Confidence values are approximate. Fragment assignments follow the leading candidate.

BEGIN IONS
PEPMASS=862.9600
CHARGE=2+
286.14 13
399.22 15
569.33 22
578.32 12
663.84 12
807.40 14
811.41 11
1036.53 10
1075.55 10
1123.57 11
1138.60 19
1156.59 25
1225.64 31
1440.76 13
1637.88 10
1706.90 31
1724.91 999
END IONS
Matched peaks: 1724.91 is parent; 1156.59 is y10; 569.33 is b5; 1138.60 is y10-H2O; 1075.55 is b9-H2O; 1637.88 is y14
Match: SPGLK(+86.04)FETFPTSVTK
Estimated confidence: long shot
Neutral mass: 1723.905 Da

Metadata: The origin of the sample is Mus musculus. Conditions of this sample: material: kidney. Protein digestion was performed with trypsin. Measured on timsTOF Pro. Fragment peaks have been charge-reduced to 1+ wherever their charge could be determined.